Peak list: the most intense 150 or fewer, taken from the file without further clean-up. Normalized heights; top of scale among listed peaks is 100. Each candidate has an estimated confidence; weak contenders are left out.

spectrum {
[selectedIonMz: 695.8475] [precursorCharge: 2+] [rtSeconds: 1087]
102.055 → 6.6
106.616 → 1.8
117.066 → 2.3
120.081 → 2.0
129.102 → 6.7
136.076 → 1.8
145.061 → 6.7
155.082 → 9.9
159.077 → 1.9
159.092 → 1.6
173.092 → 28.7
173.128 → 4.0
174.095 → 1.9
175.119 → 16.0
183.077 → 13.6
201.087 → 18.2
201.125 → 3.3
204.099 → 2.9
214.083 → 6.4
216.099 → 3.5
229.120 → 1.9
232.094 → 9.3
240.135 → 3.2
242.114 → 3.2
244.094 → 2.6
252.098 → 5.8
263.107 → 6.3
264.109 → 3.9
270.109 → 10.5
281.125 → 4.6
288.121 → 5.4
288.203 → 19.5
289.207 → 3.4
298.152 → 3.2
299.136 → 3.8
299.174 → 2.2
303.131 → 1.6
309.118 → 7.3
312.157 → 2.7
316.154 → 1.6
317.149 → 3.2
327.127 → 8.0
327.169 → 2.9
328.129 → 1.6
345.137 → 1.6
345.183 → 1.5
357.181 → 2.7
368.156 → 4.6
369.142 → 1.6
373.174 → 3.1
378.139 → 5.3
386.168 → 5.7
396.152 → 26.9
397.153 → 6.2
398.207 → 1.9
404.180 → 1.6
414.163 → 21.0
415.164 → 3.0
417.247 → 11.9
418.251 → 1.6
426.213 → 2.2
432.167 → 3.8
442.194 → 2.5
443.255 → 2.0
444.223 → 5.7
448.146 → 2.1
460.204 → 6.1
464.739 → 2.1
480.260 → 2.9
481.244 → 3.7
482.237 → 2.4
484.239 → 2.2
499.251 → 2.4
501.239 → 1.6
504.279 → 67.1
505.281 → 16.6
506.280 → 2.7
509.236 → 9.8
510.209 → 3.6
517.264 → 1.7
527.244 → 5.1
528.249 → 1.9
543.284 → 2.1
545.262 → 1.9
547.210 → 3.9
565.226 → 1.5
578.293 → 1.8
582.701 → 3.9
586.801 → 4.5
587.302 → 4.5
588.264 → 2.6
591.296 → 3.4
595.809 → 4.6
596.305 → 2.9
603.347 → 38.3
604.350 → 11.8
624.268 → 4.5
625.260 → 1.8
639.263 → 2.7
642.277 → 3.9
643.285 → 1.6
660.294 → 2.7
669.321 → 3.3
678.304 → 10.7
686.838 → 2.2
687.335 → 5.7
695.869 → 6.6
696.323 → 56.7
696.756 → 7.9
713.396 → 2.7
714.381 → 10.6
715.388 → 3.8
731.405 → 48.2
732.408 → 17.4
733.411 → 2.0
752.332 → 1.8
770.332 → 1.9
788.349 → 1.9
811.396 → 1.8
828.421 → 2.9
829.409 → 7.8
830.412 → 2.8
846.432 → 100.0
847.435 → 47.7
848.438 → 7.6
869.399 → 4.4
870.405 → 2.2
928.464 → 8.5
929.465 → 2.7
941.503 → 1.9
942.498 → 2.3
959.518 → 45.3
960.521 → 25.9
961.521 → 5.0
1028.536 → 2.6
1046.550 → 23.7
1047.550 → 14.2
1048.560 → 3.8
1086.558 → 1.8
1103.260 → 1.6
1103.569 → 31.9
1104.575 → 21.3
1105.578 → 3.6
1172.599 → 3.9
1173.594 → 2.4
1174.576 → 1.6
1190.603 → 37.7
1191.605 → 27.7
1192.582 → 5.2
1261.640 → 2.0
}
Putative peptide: EASGSLDQVSELR
Match probability: 0.99
Mods: none | Formula: C56H95N17O24 | Monoisotopic mass: 1389.6736 Da | Precursor error: +4.9 ppm | Backbone bonds with an ion: 12 of 12 | Precursor neutral mass: 1389.680 Da
Fragment annotation:
y7 846.432
y4 504.279
y6 731.405
y7+i 847.435
y8 959.518
y5 603.347
y11 1190.603
y10 1103.569
a2 173.092
y11+i 1191.605
y8+i 960.521
y9 1046.550
y10+i 1104.575
b5-H2O 414.163
y2 288.203
b2 201.087
y6+i 732.408
y4+i 505.281
y1 175.119
y9+i 1047.550
b2-H2O 183.077
y3 417.247
y5+i 604.350
y6-NH3 714.381
b3-H2O 270.109
internal-SGS 232.094
b4-H2O 327.127
y7-NH3 829.409
y7+2i 848.438
internal-SG 145.061
a1 102.055
internal-SGS-H2O 214.083
precursor-NH3^2 687.335
b3 288.121
b6-H2O 527.244
y8+2i 961.521
y11^2 595.809
y11-H2O^2+i 587.302
y11-H2O^2 586.801
b9-H2O 869.399
internal-SL-CO 173.128
b7-H2O 642.277
y11-H2O 1172.599
y9+2i 1048.560
y6-NH3+i 715.388
y10+2i 1105.578
internal-ASG 216.099
y2+i 289.207
internal-SL 201.125
a4 317.149
internal-GSLD 373.174
b5-H2O+i 415.164
y7-H2O 828.421
y8^2 480.260
y7-NH3+i 830.412
y4+2i 506.280
y6-H2O 713.396
internal-DQ 244.094
y9-H2O 1028.536
y11-H2O+i 1173.594
internal-SG-CO 117.066
y8-NH3 942.498
precursor-H2O^2 686.838
b9-H2O+i 870.405
y10-H2O^2 543.284
y6+2i 733.411
y12 1261.640
b8 788.349
internal-LD 229.120
internal-AS 159.077
a2+i 174.095
b6 545.262
b6-H2O+i 528.249
b8-H2O 770.332
y8-H2O 941.503
a6 517.264
internal-ASGS 303.131
internal-SLD 316.154
b7-H2O+i 643.285
b4-H2O+i 328.129
y3+i 418.251
b4 345.137

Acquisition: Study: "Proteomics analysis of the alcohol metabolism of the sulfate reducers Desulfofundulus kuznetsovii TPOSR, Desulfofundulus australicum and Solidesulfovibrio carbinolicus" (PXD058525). Sample details: organism: Desulfofundulus kuznetsovii; strain: TPOSR; material: cells; genotype: wild type; treatment: electron donor: lactate (control); dose: 20 mM; time: mid-exponential phase; setting: 55 °C. Proteolysis was carried out with trypsin. Note that the data were acquired on Orbitrap Exploris 480 with HCD fragmentation.